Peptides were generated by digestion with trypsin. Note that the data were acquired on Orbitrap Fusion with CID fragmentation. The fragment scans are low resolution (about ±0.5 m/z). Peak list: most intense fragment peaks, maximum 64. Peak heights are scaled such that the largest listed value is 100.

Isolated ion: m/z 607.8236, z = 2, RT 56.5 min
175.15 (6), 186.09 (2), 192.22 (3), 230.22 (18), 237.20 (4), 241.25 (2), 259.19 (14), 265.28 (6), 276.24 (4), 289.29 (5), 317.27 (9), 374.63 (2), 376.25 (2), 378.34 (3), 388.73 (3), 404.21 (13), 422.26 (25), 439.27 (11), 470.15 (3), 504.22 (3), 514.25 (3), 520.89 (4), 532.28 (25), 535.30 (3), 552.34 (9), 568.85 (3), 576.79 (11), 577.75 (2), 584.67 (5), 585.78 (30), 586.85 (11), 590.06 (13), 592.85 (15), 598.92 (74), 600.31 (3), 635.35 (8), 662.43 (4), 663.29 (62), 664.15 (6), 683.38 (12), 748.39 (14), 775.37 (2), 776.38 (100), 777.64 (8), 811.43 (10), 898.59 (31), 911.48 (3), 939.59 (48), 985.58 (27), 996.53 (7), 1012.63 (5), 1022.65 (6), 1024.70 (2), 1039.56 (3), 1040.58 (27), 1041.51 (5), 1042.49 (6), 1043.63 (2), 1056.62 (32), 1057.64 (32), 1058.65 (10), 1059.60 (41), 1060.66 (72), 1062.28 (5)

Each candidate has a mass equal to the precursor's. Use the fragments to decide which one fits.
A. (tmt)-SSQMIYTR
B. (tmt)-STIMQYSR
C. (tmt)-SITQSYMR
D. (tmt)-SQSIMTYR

A: (tmt)-SSQMIYTR. Counting the matched b and y ions gives 14 for A, 5 for B, 4 for C and 8 for D.

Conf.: 99%
What each peak is:
y1	175.15
y2-NH3	259.19
y2	276.24
a1	289.29
b1	317.27
a2	376.25
b2	404.21
y3-NH3	422.26
y3	439.27
a3	504.22
b3-H2O	514.25
b3	532.28
y4-NH3	535.30
y4	552.34
precursor-H2O++	598.92
a4	635.35
b4	663.29
b4 13C	664.15
y5	683.38
a5	748.39
b5	776.38
y6	811.43
y7	898.59
a6	911.48
b6	939.59
a7	1012.63
b7-H2O	1022.65
b7	1040.58
b7 13C	1041.51